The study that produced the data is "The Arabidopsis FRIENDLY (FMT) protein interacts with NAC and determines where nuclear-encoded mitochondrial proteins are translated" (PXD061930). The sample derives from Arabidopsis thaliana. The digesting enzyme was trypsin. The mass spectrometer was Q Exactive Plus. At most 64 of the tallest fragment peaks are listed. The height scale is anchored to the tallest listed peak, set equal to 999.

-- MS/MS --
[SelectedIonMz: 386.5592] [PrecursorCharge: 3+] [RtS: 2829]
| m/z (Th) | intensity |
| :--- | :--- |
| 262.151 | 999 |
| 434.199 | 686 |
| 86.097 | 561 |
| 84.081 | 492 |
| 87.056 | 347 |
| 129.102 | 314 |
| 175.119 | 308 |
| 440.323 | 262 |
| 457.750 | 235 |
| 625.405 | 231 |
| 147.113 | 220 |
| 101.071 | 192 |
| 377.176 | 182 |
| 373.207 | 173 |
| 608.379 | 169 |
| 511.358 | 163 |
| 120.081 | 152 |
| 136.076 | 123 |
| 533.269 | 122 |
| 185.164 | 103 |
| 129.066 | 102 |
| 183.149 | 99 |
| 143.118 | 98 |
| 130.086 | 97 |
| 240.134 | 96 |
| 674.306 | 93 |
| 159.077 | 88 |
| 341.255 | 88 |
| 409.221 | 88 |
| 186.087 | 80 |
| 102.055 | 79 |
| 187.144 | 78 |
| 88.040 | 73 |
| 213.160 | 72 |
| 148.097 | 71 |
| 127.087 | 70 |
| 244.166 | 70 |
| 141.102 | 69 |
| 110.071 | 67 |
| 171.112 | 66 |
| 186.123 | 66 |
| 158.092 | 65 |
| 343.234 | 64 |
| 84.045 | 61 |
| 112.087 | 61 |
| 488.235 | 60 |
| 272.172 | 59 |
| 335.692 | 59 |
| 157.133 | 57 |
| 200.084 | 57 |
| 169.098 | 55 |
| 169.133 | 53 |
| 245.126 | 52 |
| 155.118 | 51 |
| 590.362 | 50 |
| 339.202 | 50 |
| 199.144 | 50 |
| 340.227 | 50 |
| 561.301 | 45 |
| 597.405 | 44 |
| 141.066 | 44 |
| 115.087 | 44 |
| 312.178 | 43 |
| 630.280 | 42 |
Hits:
1. KLVVANVGDSR [very strong]
Modified residues: none; Chemical formula: C49H88N16O16; Calculated monoisotopic mass: 1156.6564 Da; Mass error: -0.6 ppm; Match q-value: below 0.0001
Marked peaks:
y1+: 175.119
y2+: 262.151
y3+: 377.176
y4+: 434.199
y5+: 533.269
b3+: 341.255
b4+: 440.323
b5+: 511.358
b6+: 625.405
y1-NH3+: 158.092
y2-NH3+: 245.126
y6-NH3+: 630.280
b6-NH3+: 608.379
a6+: 597.405
internal-VA-CO: 143.118
internal-VA: 171.112
internal-LV-CO: 185.164
internal-AN: 186.087
internal-VV: 199.144
internal-LV: 213.160
imm K-NH3: 84.081
imm L/I: 86.097
imm N: 87.056
imm D: 88.040
imm R-NH3: 112.087